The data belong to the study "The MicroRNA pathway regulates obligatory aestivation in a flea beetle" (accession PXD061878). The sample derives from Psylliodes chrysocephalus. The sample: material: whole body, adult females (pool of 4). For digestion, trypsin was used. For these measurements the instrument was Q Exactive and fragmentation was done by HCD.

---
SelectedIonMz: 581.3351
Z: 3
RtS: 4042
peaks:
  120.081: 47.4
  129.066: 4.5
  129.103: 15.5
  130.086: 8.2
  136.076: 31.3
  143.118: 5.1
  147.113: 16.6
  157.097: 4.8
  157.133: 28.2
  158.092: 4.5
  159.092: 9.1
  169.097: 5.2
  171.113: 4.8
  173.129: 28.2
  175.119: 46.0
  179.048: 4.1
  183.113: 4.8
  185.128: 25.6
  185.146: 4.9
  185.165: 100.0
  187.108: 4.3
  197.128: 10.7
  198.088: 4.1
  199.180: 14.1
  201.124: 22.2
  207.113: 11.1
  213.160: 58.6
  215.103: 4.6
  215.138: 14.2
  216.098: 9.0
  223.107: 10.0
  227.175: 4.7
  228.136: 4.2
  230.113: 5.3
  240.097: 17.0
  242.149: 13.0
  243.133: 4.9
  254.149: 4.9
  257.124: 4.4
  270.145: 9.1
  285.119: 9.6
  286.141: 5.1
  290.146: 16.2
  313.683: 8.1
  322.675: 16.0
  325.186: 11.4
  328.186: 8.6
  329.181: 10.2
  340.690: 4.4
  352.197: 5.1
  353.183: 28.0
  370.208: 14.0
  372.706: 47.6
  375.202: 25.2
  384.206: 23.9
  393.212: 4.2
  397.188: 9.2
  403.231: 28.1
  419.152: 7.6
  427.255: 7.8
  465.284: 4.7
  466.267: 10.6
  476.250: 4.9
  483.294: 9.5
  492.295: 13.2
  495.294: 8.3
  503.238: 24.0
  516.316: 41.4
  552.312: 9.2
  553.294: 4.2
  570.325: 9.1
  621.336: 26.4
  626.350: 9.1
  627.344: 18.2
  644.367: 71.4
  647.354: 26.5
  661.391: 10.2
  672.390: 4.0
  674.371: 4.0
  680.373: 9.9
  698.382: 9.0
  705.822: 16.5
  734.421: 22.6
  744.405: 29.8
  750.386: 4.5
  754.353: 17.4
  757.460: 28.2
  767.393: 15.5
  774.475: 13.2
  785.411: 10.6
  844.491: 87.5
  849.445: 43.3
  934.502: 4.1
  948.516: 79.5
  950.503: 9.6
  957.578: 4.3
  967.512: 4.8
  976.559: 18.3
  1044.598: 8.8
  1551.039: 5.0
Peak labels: 175.119 -> y1 +R | 290.146 -> y2 +D | 403.231 -> y3 +L | 516.316 -> y4 +L | 644.367 -> y5 +Q | 757.460 -> y6 +L | 844.491 -> y7 +S | 957.578 -> y8 +L | 1044.598 -> y9 +S | 257.124 -> b2 +QQ | 370.208 -> b3 +L | 483.294 -> b4 +L | 570.325 -> b5 +S | 698.382 -> b6 +Q | 785.411 -> b7 +S | 158.092 -> y1-17 | 626.350 -> y5-18 | 627.344 -> y5-17 | 313.683 -> y5-18(2+) | 621.336 -> y11-18(2+) | 734.421 -> y13-18(2+) | 240.097 -> b2-17 | 352.197 -> b3-18 | 353.183 -> b3-17 | 465.284 -> b4-18 | 466.267 -> b4-17 | 552.312 -> b5-18 | 553.294 -> b5-17 | 680.373 -> b6-18 | 767.393 -> b7-18 | 967.512 -> b9-18 | 329.181 -> internal LSQ
Candidate: QQLLSQSLSLQLLDR
Est. probability: 0.90
Chemical formula: C75H132N22O25
Monoisotopic mass: 1740.9734 Da
Matched intensity: 36%
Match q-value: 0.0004
Observed mass: 1740.983 Da